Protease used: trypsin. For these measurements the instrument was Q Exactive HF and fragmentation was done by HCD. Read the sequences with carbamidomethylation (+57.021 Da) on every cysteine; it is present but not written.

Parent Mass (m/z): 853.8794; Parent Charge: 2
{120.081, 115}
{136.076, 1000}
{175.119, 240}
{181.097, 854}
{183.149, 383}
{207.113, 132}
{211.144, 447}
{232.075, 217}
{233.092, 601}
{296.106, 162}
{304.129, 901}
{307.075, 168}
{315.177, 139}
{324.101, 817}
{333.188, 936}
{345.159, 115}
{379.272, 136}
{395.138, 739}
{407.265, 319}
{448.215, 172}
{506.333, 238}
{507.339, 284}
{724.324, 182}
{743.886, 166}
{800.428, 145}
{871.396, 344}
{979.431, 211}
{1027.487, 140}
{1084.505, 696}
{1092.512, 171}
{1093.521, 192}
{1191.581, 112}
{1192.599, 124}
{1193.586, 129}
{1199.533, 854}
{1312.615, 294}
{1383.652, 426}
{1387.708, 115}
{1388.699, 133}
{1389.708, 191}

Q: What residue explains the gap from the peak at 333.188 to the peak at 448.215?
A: Observed difference: 115.027. Matching residue: aspartate (D). Residue mass: 115.027.

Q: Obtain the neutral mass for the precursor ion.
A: Result 1705.744 Da; calc: (m/z − 1.00728) × 2.

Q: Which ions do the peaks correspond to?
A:
| m/z | ion |
|---|---|
| 175.12 | y1 |
| 333.19 | y3 |
| 448.22 | y4 |
| 724.32 | y6 |
| 871.40 | y7 |
| 1027.49 | y9 |
| 1084.51 | y10 |
| 1199.53 | y11 |
| 1312.62 | y12 |
| 1383.65 | y13 |
| 324.10 | b2 |
| 395.14 | b3 |
| 315.18 | y3-H2O |
| 296.11 | a2 |
| 232.08 | int(CA) |
| 345.16 | int(CAI) |
| 120.08 | Imm-F |
| 136.08 | Imm-Y |

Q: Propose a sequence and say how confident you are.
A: YCAIDGGVFFEDGTR
P(correct): 98%

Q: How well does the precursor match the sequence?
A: Theoretical m/z = 853.8776, thus error = +2.1 ppm.

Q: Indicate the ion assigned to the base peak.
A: At m/z 136.076 the ion is Imm-Y, which denotes the immonium ion of tyrosine.

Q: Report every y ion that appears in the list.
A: y1, y3, y4, y6, y7, y9, y10, y11, y12 and y13.